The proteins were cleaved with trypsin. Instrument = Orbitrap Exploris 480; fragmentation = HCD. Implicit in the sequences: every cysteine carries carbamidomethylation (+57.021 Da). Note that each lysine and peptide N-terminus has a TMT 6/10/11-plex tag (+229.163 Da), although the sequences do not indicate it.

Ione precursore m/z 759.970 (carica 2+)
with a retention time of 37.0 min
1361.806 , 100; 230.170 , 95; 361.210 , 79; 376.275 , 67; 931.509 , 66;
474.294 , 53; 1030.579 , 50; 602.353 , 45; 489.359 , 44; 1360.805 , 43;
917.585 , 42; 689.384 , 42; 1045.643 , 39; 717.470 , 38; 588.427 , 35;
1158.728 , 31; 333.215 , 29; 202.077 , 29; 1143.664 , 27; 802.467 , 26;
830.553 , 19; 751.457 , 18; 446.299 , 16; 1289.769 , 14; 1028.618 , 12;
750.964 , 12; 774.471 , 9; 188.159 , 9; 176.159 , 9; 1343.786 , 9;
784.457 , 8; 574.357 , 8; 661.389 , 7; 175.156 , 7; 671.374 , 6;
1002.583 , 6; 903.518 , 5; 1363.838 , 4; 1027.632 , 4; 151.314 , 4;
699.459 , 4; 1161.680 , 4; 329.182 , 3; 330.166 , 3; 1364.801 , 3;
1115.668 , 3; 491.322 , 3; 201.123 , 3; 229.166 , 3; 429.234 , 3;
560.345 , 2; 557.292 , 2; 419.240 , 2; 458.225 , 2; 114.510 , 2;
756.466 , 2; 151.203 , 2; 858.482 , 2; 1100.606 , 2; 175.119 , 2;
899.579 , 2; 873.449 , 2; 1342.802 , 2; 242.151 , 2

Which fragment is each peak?
230.170 → cleaved tag
361.210 → b1
376.275 → y1
931.509 → b6
474.294 → b2
1030.579 → b7
602.353 → b3
489.359 → y2
917.585 → y6
689.384 → b4
1045.643 → y7
717.470 → y4
588.427 → y3
1158.728 → y8
333.215 → a1
1143.664 → b8
802.467 → b5
830.553 → y5
751.457 → prec-17(2+)
446.299 → a2
1028.618 → y7-17
750.964 → prec-18(2+)
774.471 → a5
784.457 → b5-18
574.357 → a3
661.389 → a4
671.374 → b4-18
1002.583 → a7
903.518 → a6
1027.632 → y7-18
699.459 → y4-18
329.182 → int. IQS
330.166 → int. SIE
1115.668 → a8
201.123 → int. SI
429.234 → int. SIEV
458.225 → int. QSIE
899.579 → y6-18
242.151 → int. IQ

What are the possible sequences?
MIQSIEVIK
How sure: confident
Competing matches: none

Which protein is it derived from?
Universal stress protein (EU348_18580, A0A411DRT4, Chryseobacterium indologenes), residues 214 to 222.

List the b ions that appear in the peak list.
b1, b2, b3, b4, b5, b6, b7 and b8.

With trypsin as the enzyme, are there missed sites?
No missed sites.

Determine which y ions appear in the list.
y1, y2, y3, y4, y5, y6, y7 and y8.